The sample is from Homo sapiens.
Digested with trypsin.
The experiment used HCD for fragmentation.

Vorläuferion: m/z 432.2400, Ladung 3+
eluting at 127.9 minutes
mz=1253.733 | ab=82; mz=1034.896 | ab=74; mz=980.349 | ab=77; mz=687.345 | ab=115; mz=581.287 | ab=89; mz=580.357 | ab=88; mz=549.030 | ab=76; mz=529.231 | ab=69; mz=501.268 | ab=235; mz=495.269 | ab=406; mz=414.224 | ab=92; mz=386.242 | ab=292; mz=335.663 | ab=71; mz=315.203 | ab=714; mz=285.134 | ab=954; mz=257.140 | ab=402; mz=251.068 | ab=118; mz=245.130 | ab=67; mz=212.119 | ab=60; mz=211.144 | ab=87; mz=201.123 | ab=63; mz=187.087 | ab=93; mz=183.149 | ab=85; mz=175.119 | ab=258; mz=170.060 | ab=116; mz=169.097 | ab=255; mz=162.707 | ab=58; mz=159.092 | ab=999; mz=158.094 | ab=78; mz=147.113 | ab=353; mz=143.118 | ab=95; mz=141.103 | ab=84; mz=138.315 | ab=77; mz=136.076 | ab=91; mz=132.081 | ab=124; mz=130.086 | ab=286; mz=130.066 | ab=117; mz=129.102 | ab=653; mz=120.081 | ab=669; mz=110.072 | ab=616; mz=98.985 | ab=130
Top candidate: HFPLLWDAPAK (90%)
Modified residues: none
Chemical formula: C64H91N15O14
Precursor mass error: +8.6 ppm
Cleavages seen: 7 of 10
Protein: Acetylgalactosaminyl-O-glycosyl-glycoprotein beta-1,3-N-acetylglucosaminyltransferase (B3GNT6, Q6ZMB0)
Location: 100-110
Species: Homo sapiens
Measured neutral mass: 1293.698 Da
Stretches of unproven order: H1-F2, P3-L4, P9-A10
Matched peaks: 110.07 (immonium H) | 120.08 (immonium F) | 129.10 (y1-18) | 130.09 (y1-17) | 141.10 (int AP-28) | 147.11 (y1) | 159.09 (immonium W) | 169.10 (int AP) | 183.15 (int PL-28) | 201.12 (y2-17) | 211.14 (int PL) | 245.13 (int FP) | 257.14 (a2) | 285.13 (b2) | 315.20 (y3) | 335.66 (y6-17^2) | 386.24 (y4) | 495.27 (b4) | 501.27 (y5) | 687.35 (y6)